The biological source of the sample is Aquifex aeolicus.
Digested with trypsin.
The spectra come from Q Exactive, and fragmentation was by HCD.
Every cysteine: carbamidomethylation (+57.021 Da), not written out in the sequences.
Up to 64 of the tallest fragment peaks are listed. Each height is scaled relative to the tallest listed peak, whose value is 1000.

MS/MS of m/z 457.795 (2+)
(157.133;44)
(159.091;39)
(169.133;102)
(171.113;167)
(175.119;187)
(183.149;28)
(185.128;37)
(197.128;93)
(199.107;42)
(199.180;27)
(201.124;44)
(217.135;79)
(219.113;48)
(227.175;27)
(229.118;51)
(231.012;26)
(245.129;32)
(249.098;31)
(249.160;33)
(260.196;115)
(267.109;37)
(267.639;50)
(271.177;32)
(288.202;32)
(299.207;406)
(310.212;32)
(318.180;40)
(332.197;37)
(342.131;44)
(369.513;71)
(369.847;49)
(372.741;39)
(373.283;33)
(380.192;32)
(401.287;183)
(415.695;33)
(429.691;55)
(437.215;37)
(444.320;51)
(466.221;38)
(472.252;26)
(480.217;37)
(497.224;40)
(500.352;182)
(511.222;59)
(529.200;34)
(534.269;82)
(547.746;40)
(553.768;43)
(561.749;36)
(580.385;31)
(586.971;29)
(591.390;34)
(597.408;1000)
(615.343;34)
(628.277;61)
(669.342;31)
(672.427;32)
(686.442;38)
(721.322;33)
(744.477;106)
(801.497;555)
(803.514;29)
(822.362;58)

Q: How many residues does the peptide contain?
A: It contains 8 residues.

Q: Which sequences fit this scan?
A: IGFPVILR
Match probability: 0.99
Other contenders: n/a

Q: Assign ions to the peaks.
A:
| m/z | ion |
|---|---|
| 175.119 | y1 |
| 288.202 | y2 |
| 401.287 | y3 |
| 500.352 | y4 |
| 597.408 | y5 |
| 299.207 | y5++ |
| 744.477 | y6 |
| 372.741 | y6++ |
| 801.497 | y7 |
| 171.113 | b2 |
| 318.180 | b3 |
| 271.177 | y2-NH3 |
| 580.385 | y5-NH3 |
| 169.133 | internal-PV-CO |
| 197.128 | internal-PV |
| 199.180 | internal-IL-CO |
| 217.135 | internal-FP-CO |
| 227.175 | internal-IL |
| 245.129 | internal-FP |
| 310.212 | internal-PVI |

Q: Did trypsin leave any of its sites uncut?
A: No missed sites.